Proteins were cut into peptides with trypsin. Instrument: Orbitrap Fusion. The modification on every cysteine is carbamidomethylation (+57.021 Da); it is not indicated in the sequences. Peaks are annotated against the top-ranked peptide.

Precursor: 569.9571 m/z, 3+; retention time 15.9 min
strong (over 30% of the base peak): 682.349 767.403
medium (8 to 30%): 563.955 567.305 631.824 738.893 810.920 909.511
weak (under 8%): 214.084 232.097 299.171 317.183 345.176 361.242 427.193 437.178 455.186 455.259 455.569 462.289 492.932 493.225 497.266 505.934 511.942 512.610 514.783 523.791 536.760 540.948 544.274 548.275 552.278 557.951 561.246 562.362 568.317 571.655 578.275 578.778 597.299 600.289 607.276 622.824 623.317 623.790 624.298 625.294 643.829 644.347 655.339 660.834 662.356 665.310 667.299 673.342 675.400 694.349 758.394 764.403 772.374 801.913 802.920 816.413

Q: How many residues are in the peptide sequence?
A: Residue count: 16.

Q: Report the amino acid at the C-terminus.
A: K = lysine.

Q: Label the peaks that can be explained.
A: 214.084 b3-H2O, 317.183 a4, 345.176 b4, 361.242 y3, 455.186 int TESH, 455.259 y8²⁺, 462.289 y4, 492.932 y13³⁺, 514.783 y9-H2O²⁺, 523.791 y9²⁺, 540.948 y15³⁺, 563.955 precursor-H2O³⁺, 567.305 y10²⁺, 622.824 y11-H2O²⁺, 623.317 y11-NH3²⁺, 623.790 b12²⁺, 624.298 b12²⁺ isotope, 631.824 y11²⁺, 662.356 int PHNVTI, 665.310 b13-H2O²⁺, 673.342 y12-H2O²⁺, 675.400 y6, 682.349 y12²⁺, 738.893 y13²⁺, 758.394 y14-H2O²⁺, 767.403 y14²⁺, 772.374 b15-H2O²⁺, 801.913 y15-H2O²⁺, 810.920 y15²⁺, 909.511 y8

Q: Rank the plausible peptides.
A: SSGITESHPHNVTITK
P(correct): 99%
Next best: none in contention